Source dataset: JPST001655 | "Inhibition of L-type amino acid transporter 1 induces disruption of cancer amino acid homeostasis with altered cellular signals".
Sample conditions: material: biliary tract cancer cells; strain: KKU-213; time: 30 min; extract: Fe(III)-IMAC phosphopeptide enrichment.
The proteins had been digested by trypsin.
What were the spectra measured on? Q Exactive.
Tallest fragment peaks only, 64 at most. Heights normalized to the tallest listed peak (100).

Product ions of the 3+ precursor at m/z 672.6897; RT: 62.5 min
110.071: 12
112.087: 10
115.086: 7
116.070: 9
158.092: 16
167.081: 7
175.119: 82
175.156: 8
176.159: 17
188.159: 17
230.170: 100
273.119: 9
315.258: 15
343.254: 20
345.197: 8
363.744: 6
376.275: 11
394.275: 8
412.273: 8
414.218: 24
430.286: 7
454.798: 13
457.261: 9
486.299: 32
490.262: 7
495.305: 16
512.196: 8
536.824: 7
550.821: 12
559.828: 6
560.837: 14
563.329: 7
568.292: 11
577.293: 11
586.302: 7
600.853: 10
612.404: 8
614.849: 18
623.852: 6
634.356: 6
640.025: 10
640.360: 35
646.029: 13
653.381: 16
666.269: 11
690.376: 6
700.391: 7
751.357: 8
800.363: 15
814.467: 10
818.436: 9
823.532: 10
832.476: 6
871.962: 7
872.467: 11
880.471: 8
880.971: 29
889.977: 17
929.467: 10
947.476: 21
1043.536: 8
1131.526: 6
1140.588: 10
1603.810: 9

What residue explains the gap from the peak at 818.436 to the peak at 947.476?
The separation is 129.040, consistent with glutamate (E) at residue mass 129.043.

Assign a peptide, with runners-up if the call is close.
[+229.1629]-LSK[+229.1629]S[+79.9663]DEQLSSLDR
P(correct): 90%
Other candidates: none

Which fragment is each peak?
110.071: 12 [unassigned]
112.087: 10 [immonium R-NH3]
115.086: 7 [unassigned]
116.070: 9 [unassigned]
158.092: 16 [y1-NH3]
167.081: 7 [unassigned]
175.119: 82 [y1]
175.156: 8 [unassigned]
176.159: 17 [unassigned]
188.159: 17 [unassigned]
230.170: 100 [cleaved tag]
273.119: 9 [y2-NH3]
315.258: 15 [a1]
343.254: 20 [b1]
345.197: 8 [unassigned]
363.744: 6 [unassigned]
376.275: 11 [unassigned]
394.275: 8 [b3 2+]
412.273: 8 [b2-H2O]
414.218: 24 [unassigned]
430.286: 7 [b2]
454.798: 13 [unassigned]
457.261: 9 [unassigned]
486.299: 32 [b5-H3PO4 2+]
490.262: 7 [y4]
495.305: 16 [unassigned]
512.196: 8 [unassigned]
536.824: 7 [unassigned]
550.821: 12 [b6-H3PO4 2+]
559.828: 6 [unassigned]
560.837: 14 [unassigned]
563.329: 7 [unassigned]
568.292: 11 [unassigned]
577.293: 11 [y5]
586.302: 7 [unassigned]
600.853: 10 [unassigned]
612.404: 8 [unassigned]
614.849: 18 [b7-H3PO4 2+]
623.852: 6 [unassigned]
634.356: 6 [unassigned]
640.025: 10 [parent-H3PO4 3+]
640.360: 35 [unassigned]
646.029: 13 [unassigned]
653.381: 16 [unassigned]
666.269: 11 [unassigned]
690.376: 6 [y6]
700.391: 7 [unassigned]
751.357: 8 [unassigned]
800.363: 15 [unassigned]
814.467: 10 [unassigned]
818.436: 9 [y7]
823.532: 10 [unassigned]
832.476: 6 [unassigned]
871.962: 7 [unassigned]
872.467: 11 [unassigned]
880.471: 8 [unassigned]
880.971: 29 [unassigned]
889.977: 17 [unassigned]
929.467: 10 [y8-H2O]
947.476: 21 [y8]
1043.536: 8 [unassigned]
1131.526: 6 [y10-H3PO4]
1140.588: 10 [unassigned]
1603.810: 9 [unassigned]

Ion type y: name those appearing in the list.
y1, y4, y5, y6, y7 and y8.

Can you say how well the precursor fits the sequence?
The theoretical value, m/z 672.6853, yields a relative error of +6.5 ppm.